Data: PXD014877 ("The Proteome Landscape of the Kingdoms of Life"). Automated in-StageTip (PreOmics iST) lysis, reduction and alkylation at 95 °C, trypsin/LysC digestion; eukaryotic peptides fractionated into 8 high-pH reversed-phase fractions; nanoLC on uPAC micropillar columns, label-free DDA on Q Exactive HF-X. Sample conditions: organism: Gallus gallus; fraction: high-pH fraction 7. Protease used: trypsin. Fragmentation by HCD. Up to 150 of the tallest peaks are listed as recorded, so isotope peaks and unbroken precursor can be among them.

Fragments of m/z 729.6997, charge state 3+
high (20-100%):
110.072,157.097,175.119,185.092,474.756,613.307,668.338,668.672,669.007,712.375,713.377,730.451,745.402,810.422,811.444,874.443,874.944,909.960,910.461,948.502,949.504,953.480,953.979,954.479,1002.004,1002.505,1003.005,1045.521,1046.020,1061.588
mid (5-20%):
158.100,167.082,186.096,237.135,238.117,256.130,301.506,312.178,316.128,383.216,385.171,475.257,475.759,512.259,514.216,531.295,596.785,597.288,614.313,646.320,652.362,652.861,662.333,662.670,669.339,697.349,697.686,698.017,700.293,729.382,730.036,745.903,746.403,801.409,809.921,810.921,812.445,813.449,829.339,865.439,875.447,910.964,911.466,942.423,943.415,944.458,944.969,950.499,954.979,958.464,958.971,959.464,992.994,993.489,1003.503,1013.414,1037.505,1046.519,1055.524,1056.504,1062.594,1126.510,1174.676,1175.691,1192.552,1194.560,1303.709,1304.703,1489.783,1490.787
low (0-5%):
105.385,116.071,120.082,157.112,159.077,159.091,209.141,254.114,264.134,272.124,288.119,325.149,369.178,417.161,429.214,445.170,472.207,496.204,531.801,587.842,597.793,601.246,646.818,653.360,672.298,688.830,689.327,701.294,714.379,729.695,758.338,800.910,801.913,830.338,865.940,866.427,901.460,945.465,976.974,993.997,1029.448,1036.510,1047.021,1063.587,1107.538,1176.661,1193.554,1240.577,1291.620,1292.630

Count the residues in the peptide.
19 residues.

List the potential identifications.
PSPSAEEWELIHVVTEAHR
Posterior probability: 0.99
Runners-up: none found

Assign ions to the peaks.
- 175.119: y1
- 312.178: y2
- 383.216: y3
- 512.259: y4
- 613.307: y5
- 712.375: y6
- 811.444: y7
- 948.502: y8
- 474.756: y8^2+
- 1061.588: y9
- 531.295: y9^2+
- 1174.676: y10
- 587.842: y10^2+
- 1303.709: y11
- 652.362: y11^2+
- 1489.783: y12
- 745.402: y12^2+
- 809.921: y13^2+
- 874.443: y14^2+
- 909.960: y15^2+
- 953.480: y16^2+
- 1002.004: y17^2+
- 668.338: y17^3+
- 1045.521: y18^2+
- 697.349: y18^3+
- 185.092: b2
- 369.178: b4
- 1126.510: b10
- 688.830: b12^2+
- 800.910: y13-H2O^2+
- 801.409: y13-NH3^2+
- 865.439: y14-H2O^2+
- 944.969: y16-NH3^2+
- 992.994: y17-H2O^2+
- 993.489: y17-NH3^2+
- 1036.510: y18-H2O^2+
- 167.082: b2-H2O
- 264.134: b3-H2O
- 157.097: a2
- 159.077: int SA
- 209.141: int HV-CO
- 237.135: int HV
- 238.117: int PSA-H2O
- 254.114: int SPS-H2O
- 256.130: int PSA
- 272.124: int SPS
- 288.119: int SAE
- 316.128: int EW
- 385.171: int PSAE
- 417.161: int SAEE
- 429.214: int WEL
- 445.170: int EEW
- 514.216: int PSAEE
- 700.293: int PSAEEW
- 110.072: H immonium
- 159.091: W immonium
- 158.100: a2 13C
- 186.096: b2 13C
- 475.257: y8^2+ 13C
- 475.759: y8^2+ 13C2
- 531.801: y9^2+ 13C
- 614.313: y5 13C
- 652.861: y11^2+ 13C
- 653.360: y11^2+ 13C2
- 668.672: y17^3+ 13C
- 669.007: y17^3+ 13C2
- 669.339: y17^3+ 13C3
- 689.327: b12^2+ 13C
- 697.686: y18^3+ 13C
- 698.017: y18^3+ 13C2
- 701.294: int PSAEEW 13C
- 713.377: y6 13C
- 714.379: y6 13C2
- 745.903: y12^2+ 13C
- 746.403: y12^2+ 13C2
- 801.913: y13-NH3^2+ 13C
- 810.422: y13^2+ 13C
- 810.921: y13^2+ 13C2
- 812.445: y7 13C
- 813.449: y7 13C2
- 865.940: y14-H2O^2+ 13C
- 874.944: y14^2+ 13C
- 875.447: y14^2+ 13C2
- 910.461: y15^2+ 13C
- 910.964: y15^2+ 13C2
- 911.466: y15^2+ 13C3
- 945.465: y16-NH3^2+ 13C
- 949.504: y8 13C
- 950.499: y8 13C2
- 953.979: y16^2+ 13C
- 954.479: y16^2+ 13C2
- 954.979: y16^2+ 13C3
- 993.997: y17-NH3^2+ 13C
- 1002.505: y17^2+ 13C
- 1003.005: y17^2+ 13C2
- 1003.503: y17^2+ 13C3
- 1046.020: y18^2+ 13C
- 1046.519: y18^2+ 13C2
- 1047.021: y18^2+ 13C3
- 1062.594: y9 13C
- 1304.703: y11 13C
- 1490.787: y12 13C